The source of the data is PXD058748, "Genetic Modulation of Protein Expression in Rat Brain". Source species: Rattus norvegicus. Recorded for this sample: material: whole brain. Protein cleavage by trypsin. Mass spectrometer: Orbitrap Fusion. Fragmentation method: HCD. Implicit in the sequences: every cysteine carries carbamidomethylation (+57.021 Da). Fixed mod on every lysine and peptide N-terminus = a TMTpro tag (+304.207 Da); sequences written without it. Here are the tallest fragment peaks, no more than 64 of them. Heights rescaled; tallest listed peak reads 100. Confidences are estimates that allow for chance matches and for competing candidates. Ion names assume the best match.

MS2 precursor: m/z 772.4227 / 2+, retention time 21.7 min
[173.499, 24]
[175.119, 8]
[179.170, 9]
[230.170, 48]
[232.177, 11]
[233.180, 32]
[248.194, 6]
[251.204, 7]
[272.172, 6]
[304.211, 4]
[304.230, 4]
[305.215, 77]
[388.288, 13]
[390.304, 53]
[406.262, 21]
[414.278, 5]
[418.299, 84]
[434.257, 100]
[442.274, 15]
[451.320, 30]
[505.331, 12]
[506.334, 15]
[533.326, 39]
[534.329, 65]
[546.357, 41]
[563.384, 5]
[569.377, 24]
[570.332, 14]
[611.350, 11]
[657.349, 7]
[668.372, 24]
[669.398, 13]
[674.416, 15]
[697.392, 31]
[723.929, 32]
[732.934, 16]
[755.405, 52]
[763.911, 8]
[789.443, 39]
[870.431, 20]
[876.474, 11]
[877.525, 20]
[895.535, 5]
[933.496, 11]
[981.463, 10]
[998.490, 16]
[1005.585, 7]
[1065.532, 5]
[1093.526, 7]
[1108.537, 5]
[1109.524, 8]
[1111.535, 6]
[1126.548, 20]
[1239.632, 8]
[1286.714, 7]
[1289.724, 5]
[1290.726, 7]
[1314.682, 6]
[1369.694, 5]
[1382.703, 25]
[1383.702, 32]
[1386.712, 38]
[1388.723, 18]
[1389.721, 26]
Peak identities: tag ion = 305.215, a(1) = 390.304, b(1) = 418.299, y(1) = 451.320, b(2) = 546.357, y(2) = 611.350, y(3) = 668.372, b(3) = 674.416, y(4) = 755.405, prec-NH3++ = 763.911, b(4) = 789.443, y(5) = 870.431, b(5) = 876.474, b(6) = 933.496, y(6)-NH3 = 981.463, y(6) = 998.490, a(7) = 1065.532, b(7) = 1093.526, y(7)-H2O = 1108.537, y(7)-NH3 = 1109.524, y(7) = 1126.548
Top candidate: IQQDSGCK (0.99)
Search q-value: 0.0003; Protein: Far upstream element-binding protein 2 (Khsrp, Q99PF5); Protein positions: 171-178; Protein's organism: Rattus norvegicus; Residues whose order the peaks leave open: none